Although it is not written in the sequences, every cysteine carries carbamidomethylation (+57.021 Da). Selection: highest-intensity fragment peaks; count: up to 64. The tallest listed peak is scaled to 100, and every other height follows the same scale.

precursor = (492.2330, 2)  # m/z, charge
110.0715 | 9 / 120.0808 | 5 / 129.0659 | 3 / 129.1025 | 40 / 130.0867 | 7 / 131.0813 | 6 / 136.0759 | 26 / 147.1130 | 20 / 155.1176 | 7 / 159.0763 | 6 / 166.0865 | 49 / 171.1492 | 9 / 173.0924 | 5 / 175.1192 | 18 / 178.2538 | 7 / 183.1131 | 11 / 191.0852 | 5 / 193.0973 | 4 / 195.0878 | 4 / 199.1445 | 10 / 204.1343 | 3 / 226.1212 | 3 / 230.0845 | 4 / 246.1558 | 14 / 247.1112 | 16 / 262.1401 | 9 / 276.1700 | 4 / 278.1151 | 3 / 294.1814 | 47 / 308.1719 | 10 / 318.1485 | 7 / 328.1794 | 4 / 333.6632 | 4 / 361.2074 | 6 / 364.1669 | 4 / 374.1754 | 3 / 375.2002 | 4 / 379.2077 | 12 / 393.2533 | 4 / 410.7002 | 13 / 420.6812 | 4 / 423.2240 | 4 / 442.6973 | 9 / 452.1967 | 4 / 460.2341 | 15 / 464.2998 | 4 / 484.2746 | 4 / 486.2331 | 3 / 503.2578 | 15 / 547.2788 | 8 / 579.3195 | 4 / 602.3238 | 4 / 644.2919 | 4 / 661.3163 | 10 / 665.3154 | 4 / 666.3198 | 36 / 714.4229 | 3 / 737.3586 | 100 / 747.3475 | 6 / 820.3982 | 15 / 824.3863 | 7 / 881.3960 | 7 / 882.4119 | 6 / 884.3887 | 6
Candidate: VM(ox)AYQEAR
Assignment confidence: 99%
Formula: C41H66N12O14S; Error: -2.8 ppm; Matched intensity: 44%; Cleavages seen: 7 of 7; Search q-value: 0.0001; Precursor neutral mass: 982.451 Da
Explained peaks:
737.3586: y6+
666.3198: y5+
136.0759: imm(Y)
175.1192: y1+
247.1112: b2+
820.3982: y7-CH4SO+
503.2578: y4+
460.2341: parent-CH4SO++
246.1558: y2+
410.7002: y7-CH4SO++
183.1131: b2-CH4SO+
442.6973: y7++
318.1485: b3+
884.3887: y7+
375.2002: y3+
333.6632: y5++
486.2331: y4-NH3+

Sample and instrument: The specimen is from Moorella thermoacetica ATCC 39073. The sample: strain: ATCC 39073. enzyme=trypsin. Spectra from Orbitrap Fusion Lumos, fragmentation method HCD.